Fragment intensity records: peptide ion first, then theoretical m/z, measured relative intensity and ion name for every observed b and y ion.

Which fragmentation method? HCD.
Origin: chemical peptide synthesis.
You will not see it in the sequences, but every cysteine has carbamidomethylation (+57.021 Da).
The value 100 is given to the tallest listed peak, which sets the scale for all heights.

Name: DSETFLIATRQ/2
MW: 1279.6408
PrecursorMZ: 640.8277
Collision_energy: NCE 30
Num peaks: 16
147.076 10 y1
203.066 14 b2
303.178 12 y2
332.109 12 b3
404.225 27 y3
433.157 19 b4
475.262 100 y4
580.225 9 b5
588.346 93 y5
693.309 11 b6
701.430 79 y6
806.393 2 b7
848.499 46 y7
949.547 29 y8
1078.589 4 y9
1134.579 6 b10

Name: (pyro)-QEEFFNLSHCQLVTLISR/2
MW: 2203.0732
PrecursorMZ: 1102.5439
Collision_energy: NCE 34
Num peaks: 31
175.119 17 y1
241.082 13 b2
262.151 33 y2
370.124 62 b3
375.235 17 y3
488.319 16 y4
517.193 66 b4
589.367 45 y5
613.837 25 y10 2+
657.353 8 y11 2+
664.261 25 b5
688.435 24 y6
713.895 13 y12 2+
770.917 11 y13 2+
778.304 9 b6
801.519 24 y7
844.451 16 y14 2+
891.388 20 b7
917.985 9 y15 2+
929.578 27 y8
1089.609 69 y9
1115.479 5 b9
1226.667 64 y10
1275.510 4 b10
1313.699 100 y11
1403.568 9 b11
1426.783 26 y12
1516.653 9 b12
1540.826 24 y13
1615.721 8 b13
1687.895 7 y14

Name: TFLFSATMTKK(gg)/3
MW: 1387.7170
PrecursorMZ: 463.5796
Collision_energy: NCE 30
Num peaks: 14
131.081 7 y1 2+
249.123 100 b2
261.156 66 y1
311.173 5 y4 2+
361.697 5 y5 2+
362.207 22 b3
389.251 28 y2
490.298 59 y3
621.339 49 y4
667.345 7 b6
722.387 53 y5
793.424 28 y6
880.456 73 y7
1027.524 15 y8

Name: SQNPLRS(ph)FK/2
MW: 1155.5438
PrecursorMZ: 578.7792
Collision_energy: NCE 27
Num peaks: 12
147.113 26 y1
216.098 100 b2
294.181 17 y2
330.141 25 b3
414.212 5 y6 2+
461.180 9 y3
471.234 26 y7 2+
535.263 14 y8 2+
617.281 6 y4
696.379 11 b6
827.418 39 y6
941.460 20 y7

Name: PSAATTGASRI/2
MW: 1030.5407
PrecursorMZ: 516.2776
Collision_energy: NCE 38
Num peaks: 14
185.092 57 b2
256.129 54 b3
288.203 2 y2
327.166 20 b4
375.235 4 y3
428.214 3 b5
446.272 5 y4
450.730 3 b10 2+
503.294 34 y5
604.341 51 y6
705.389 72 y7
776.426 60 y8
847.463 66 y9
934.495 100 y10

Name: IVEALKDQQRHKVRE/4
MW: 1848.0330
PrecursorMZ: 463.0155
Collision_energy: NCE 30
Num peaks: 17
148.060 3 y1
213.160 9 b2
403.230 1 y3
413.239 1 b4
441.913 6 y10 3+
476.775 2 y7 2+
479.608 11 y11 3+
503.287 33 y12 3+
540.805 16 y8 2+
546.301 100 y13 3+
579.324 63 y14 3+
598.318 23 y9 2+
662.366 24 y10 2+
668.384 2 y5
718.908 13 y11 2+
754.426 14 y12 2+
818.948 5 y13 2+

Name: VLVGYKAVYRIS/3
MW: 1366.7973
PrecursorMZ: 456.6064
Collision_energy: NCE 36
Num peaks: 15
213.160 20 b2
375.235 4 y3
418.753 14 y7 2+
500.285 2 y8 2+
528.795 9 y9 2+
538.298 24 y4
578.330 10 y10 2+
634.872 3 y11 2+
637.367 37 y5
708.404 100 y6
731.445 1 b7
836.499 32 y7
999.562 6 y8
1056.584 19 y9
1155.652 1 y10

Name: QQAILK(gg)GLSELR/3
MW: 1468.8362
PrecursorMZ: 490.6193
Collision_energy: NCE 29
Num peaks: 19
175.119 6 y1
252.642 2 y4 2+
257.124 5 b2
288.203 10 y2
309.184 2 y5 2+
328.162 6 b3
417.246 12 y3
441.246 10 b4
458.764 26 y7 2+
504.278 68 y4
515.306 20 y8 2+
554.330 9 b5
571.848 2 y9 2+
607.367 2 y10 2+
617.362 23 y5
648.370 2 b11 2+
674.383 100 y6
916.521 9 y7
1029.605 4 y8

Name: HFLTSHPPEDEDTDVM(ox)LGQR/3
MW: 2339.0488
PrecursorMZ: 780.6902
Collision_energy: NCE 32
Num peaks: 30
175.119 6 y1
285.135 57 b2
360.199 7 y3
362.182 10 b6 2+
398.219 6 b3
410.709 2 b7 2+
473.283 7 y4
499.266 5 b4
523.756 6 b9 2+
581.270 9 b10 2+
586.298 14 b5
620.318 8 y5
645.791 3 b11 2+
703.305 7 b12 2+
719.387 11 y6
723.357 36 b6
760.830 8 y13 2+
809.357 100 y14 2+
811.342 11 b14 2+
834.414 5 y7
860.876 2 b15 2+
935.461 11 y8
971.926 6 y17 2+
1028.468 23 y18 2+
1050.488 5 y9
1102.002 16 y19 2+
1179.531 5 y10
1294.558 6 y11
1520.653 6 y13
1617.706 5 y14

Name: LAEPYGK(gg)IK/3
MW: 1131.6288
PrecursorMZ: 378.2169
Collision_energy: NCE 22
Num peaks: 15
147.113 20 y1
185.128 33 b2
251.671 6 y3 2+
260.197 23 y2
314.171 12 b3
361.713 6 y5 2+
410.240 100 y6 2+
411.224 16 b4
474.761 15 y7 2+
502.335 23 y3
510.280 29 y8 2+
559.356 67 y4
574.287 12 b5
722.420 18 y5
819.472 26 y6

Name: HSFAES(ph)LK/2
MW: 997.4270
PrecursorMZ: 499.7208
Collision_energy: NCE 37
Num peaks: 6
147.113 100 y1
225.098 86 b2
260.197 19 y2
372.167 21 b3
443.204 31 b4
572.246 13 b5

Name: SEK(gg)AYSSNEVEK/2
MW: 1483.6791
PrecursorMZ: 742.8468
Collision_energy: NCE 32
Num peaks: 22
147.113 10 y1
217.082 7 b2
276.155 15 y2
375.224 12 y3
459.220 49 b3
504.266 5 y4
530.257 20 b4
555.739 1 b9 2+
618.309 10 y5
634.810 34 y10 2+
693.320 10 b5
699.331 2 y11 2+
705.341 23 y6
780.352 3 b6
792.373 63 y7
867.384 1 b7
955.437 100 y8
1026.474 99 y9
1110.470 4 b9
1209.538 1 b10
1268.612 9 y10
1338.581 1 b11

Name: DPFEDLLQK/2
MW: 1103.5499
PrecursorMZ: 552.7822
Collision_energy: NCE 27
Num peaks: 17
147.113 23 y1
213.087 45 b2
275.171 20 y2
360.155 24 b3
388.255 16 y3
446.742 30 y7 2+
489.198 20 b4
495.269 100 y8 2+
501.340 17 y4
604.225 10 b5
616.366 58 y5
717.309 15 b6
745.409 77 y6
830.393 11 b7
892.477 77 y7
958.452 4 b8
989.530 2 y8